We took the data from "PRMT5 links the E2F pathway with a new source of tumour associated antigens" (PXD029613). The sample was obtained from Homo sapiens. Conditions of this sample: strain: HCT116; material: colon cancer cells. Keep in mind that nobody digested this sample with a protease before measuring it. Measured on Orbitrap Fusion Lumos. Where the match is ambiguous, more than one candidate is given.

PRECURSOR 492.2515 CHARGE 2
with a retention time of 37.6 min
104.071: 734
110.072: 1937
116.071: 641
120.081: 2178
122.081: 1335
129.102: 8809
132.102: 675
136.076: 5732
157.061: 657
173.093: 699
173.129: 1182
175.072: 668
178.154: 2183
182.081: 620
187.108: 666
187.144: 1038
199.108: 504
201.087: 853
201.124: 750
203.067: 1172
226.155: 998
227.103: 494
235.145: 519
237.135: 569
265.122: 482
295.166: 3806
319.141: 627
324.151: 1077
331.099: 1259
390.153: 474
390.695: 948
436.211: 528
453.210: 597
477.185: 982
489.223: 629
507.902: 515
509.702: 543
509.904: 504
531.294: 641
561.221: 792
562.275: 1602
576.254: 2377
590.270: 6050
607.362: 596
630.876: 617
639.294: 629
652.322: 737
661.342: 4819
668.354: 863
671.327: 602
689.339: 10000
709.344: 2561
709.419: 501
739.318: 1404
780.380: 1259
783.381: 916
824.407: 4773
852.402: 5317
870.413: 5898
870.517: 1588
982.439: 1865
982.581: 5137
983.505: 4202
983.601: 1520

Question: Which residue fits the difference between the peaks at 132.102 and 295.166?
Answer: The spacing of 163.064 matches tyrosine (Y), whose residue mass is 163.063.

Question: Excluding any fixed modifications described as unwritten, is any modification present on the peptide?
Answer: No.

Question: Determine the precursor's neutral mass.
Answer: In daltons, 982.488, from (m/z − 1.00728) × 2.

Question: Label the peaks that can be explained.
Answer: 110.07 = imm H; 132.10 = y1; 136.08 = imm Y; 173.13 = a2; 201.12 = b2; 295.17 = y2; 390.15 = internal-DHH; 453.21 = b4; 477.19 = internal-SDHH; 489.22 = internal-DHHV; 531.29 = y4; 562.28 = a5; 590.27 = b5; 661.34 = a6; 668.35 = y5; 671.33 = b6-H2O; 689.34 = b6; 783.38 = y6; 824.41 = a7; 852.40 = b7; 870.41 = y7

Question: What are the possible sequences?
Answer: LSDHHVYL
Posterior probability: 99%
Alternative assignments: none

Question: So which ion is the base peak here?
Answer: The annotation at m/z 689.339 is b6, which stands for the first 6 residues (LSDHHV), charge 1+.

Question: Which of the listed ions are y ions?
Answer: y1, y2, y4, y5, y6 and y7.